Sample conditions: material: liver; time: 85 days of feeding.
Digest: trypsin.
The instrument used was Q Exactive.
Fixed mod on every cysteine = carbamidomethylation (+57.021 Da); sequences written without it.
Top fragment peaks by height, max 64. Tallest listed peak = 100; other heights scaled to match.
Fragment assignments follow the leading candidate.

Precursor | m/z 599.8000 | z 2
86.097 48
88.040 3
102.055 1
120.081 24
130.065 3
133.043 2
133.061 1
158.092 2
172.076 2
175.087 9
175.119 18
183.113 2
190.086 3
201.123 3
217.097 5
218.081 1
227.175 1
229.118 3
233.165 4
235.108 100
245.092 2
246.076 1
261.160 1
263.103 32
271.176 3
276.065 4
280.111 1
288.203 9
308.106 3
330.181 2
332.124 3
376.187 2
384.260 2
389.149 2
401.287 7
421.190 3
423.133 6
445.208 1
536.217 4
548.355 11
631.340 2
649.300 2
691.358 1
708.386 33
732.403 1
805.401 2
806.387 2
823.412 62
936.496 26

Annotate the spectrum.
175.119 is y1; 288.203 is y2; 401.287 is y3; 548.355 is y4; 708.386 is y5; 823.412 is y6; 936.496 is y7; 263.103 is b2; 376.187 is b3; 158.092 is y1-NH3; 271.176 is y2-NH3; 384.260 is y3-NH3; 691.358 is y5-NH3; 805.401 is y6-H2O; 806.387 is y6-NH3; 245.092 is b2-H2O; 88.040 is a1; 235.108 is a2; 201.123 is int. ID-CO; 227.175 is int. LI; 229.118 is int. ID; 233.165 is int. FI-CO; 261.160 is int. FI; 276.065 is int. DC; 280.111 is int. CF-CO; 308.106 is int. CF; 389.149 is int. IDC; 421.190 is int. CFL; 423.133 is int. DCF; 536.217 is int. FIDC; 86.097 is Imm-L/I; 120.081 is Imm-F; 133.043 is Imm-C(cam)

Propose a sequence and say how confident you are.
* DFIDCFLIR - confident, 99%

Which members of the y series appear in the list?
y1, y2, y3, y4, y5, y6 and y7.